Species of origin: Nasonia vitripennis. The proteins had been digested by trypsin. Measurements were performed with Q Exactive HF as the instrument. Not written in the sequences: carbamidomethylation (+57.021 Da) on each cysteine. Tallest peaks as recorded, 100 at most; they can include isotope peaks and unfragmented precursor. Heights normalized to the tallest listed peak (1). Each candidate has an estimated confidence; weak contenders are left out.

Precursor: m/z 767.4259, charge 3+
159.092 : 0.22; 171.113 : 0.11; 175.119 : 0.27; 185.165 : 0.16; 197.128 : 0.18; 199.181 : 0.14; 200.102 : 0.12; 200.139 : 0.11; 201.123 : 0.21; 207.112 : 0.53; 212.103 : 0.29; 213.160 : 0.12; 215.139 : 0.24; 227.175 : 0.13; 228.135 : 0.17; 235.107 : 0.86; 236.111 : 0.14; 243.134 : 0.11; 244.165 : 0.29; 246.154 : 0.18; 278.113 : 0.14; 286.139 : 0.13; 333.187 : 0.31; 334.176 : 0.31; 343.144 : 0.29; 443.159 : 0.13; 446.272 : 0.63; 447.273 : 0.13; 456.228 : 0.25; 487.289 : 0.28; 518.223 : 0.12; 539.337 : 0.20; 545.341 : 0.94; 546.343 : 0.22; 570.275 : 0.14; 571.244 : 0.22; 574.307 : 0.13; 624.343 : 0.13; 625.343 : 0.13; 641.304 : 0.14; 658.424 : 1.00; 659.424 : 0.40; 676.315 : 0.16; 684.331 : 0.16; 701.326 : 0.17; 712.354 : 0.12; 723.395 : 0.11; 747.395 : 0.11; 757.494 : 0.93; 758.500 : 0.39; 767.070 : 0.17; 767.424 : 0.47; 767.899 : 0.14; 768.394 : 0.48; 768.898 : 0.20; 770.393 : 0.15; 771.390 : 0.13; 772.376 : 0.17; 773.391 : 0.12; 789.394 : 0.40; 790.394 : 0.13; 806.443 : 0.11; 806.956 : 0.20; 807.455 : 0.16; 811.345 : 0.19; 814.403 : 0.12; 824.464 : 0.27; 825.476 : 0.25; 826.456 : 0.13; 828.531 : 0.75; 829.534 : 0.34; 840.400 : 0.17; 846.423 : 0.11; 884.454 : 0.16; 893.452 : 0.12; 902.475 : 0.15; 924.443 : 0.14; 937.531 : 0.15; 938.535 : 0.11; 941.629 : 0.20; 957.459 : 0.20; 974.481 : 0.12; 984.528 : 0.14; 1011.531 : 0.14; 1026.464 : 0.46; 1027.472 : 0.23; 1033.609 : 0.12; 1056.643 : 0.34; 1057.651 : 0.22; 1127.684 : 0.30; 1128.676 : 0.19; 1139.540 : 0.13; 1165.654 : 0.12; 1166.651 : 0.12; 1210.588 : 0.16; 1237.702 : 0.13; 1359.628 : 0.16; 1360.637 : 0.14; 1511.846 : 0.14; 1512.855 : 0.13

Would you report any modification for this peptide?
Nope.

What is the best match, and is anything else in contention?
  SFVPNMIGGAAQADLAVLVISAR, probability 0.90

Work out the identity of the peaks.
171.11 internal IG, 175.12 y1, 185.17 internal VL-28, 197.13 internal VP, 200.10 internal AQ, 201.12 internal IS, 207.11 a2, 212.10 internal PN, 213.16 internal VL, 228.14 internal IGG, 235.11 b2, 236.11 b2 isotope, 246.15 y2, 333.19 y3, 334.18 b3, 343.14 internal PNM, 446.27 y4, 447.27 y4 isotope, 456.23 internal PNMI, 545.34 y5, 546.34 y5 isotope, 658.42 y6, 659.42 y6 isotope, 676.32 b6, 757.49 y7, 758.50 y7 isotope, 767.42 prec(3+), 772.38 b7-17, 789.39 b7, 790.39 b7 isotope, 828.53 y8, 829.53 y8 isotope, 846.42 b8, 941.63 y9, 957.46 b10-17, 974.48 b10, 1056.64 y10, 1057.65 y10 isotope, 1127.68 y11, 1359.63 b14, 1360.64 b14 isotope, 1511.85 y16, 1512.86 y16 isotope

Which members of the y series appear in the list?
y1, y2, y3, y4, y5, y6, y7, y8, y9, y10, y11 and y16.